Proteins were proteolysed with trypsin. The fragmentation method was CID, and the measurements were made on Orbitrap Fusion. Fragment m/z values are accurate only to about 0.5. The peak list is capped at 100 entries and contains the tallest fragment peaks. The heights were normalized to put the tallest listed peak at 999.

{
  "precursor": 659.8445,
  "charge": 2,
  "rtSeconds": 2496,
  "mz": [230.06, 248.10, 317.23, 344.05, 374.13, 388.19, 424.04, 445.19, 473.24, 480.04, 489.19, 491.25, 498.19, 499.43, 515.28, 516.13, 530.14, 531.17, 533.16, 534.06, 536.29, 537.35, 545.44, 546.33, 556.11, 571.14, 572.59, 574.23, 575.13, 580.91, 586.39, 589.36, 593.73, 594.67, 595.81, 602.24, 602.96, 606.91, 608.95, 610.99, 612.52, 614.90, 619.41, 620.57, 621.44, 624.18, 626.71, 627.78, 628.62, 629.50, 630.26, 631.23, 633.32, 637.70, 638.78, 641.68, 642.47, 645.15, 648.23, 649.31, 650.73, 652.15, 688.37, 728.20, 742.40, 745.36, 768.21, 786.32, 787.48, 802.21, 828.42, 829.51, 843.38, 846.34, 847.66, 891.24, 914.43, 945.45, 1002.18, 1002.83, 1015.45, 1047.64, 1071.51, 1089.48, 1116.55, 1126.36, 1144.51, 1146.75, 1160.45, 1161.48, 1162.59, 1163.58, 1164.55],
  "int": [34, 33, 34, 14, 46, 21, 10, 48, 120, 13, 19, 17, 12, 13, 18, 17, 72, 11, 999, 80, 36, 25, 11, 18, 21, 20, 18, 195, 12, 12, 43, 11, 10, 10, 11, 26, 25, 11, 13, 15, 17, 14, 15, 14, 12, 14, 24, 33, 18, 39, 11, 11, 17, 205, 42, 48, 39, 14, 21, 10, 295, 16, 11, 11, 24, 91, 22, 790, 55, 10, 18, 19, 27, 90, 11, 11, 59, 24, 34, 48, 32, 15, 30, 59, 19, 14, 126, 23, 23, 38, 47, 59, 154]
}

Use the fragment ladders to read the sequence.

The precursor appears at m/z 659.8445 with charge 2+; its neutral mass is 1317.674 Da.

Take water plus a proton (19.018) as the start and read the y series from the C-terminus:
y ion 533.16: +514.14 = an unresolved gap
y ion 648.23: +115.07 = D
y ion 745.36: +97.13 = P
y ion 846.34: +100.98 = T
y ion 945.45: +99.11 = V
Step from the last y ion to MH+: 373.23 = a gap consistent with G + S, after taking off the terminal +229.16

The b series goes from the N-terminus, and its starting value is a proton (1.007):
b1 317.23: +316.22 = S with the terminal +229.16
b2 374.13: +56.90 = G
b3 473.24: +99.11 = V
b4 574.23: +100.99 = T
b6 786.32: +212.09 = a gap consistent with D + P, or L/I + V
b7 843.38: +57.06 = G
b8 914.43: +71.05 = A
b9 1015.45: +101.02 = T
b10 1144.51: +129.06 = E
Taking water and the last b ion from MH+ leaves 156.16 = R

Result: [TMT6plex]-SGVTPDGATER, 1317.673 Da (calculated).

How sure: secure
Fragment ions: 317.23 b1, 374.13 b2, 388.19 y3-NH3, 445.19 a3, 473.24 b3, 533.16 y5, 534.06 y5 13C, 574.23 b4, 575.13 b4 13C, 648.23 y6, 649.31 y6 13C, 650.73 precursor-H2O²⁺, 745.36 y7, 786.32 b6, 787.48 b6 13C, 843.38 b7, 846.34 y8, 914.43 b8, 945.45 y9, 1015.45 b9, 1144.51 b10